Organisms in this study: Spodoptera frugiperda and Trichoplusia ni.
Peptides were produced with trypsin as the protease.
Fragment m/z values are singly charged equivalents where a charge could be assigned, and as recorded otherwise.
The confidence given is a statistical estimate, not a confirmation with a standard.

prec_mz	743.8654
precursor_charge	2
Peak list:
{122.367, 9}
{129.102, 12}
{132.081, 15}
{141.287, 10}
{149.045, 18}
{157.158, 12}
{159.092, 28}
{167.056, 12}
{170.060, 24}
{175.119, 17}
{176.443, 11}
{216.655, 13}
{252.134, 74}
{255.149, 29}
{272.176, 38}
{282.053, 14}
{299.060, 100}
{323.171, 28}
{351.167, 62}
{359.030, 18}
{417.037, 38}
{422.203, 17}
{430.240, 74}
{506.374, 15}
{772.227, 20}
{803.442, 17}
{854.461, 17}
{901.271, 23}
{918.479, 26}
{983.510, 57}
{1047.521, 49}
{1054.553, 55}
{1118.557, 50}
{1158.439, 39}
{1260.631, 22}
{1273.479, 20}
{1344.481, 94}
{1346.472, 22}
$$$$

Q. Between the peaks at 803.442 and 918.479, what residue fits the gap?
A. With a residue mass of 115.027, aspartate (D) matches the gap of 115.037.

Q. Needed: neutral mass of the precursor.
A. Applying (m/z − 1.00728) × 2 yields 1485.716 Da.

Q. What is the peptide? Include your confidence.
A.
#1 EPAAAEDLM[+15.9949]LPSAR, 0.99

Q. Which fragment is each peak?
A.
| m/z | ion |
|---|---|
| 175.119 | y1 |
| 351.167 | b4-H2O |
| 422.203 | b5-H2O |
| 430.240 | y4 |
| 803.442 | y7 |
| 918.479 | y8 |
| 1047.521 | y9 |
| 1054.553 | y10-CH4SO |
| 1118.557 | y10 |
| 1260.631 | y12 |

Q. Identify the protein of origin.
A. LOW QUALITY PROTEIN: ribosome-releasing factor 2, mitochondrial-like (LOC113504799, A0A7E5WRX2, Trichoplusia ni), residues 428 to 441; the same sequence is also encoded elsewhere (other genes: 1).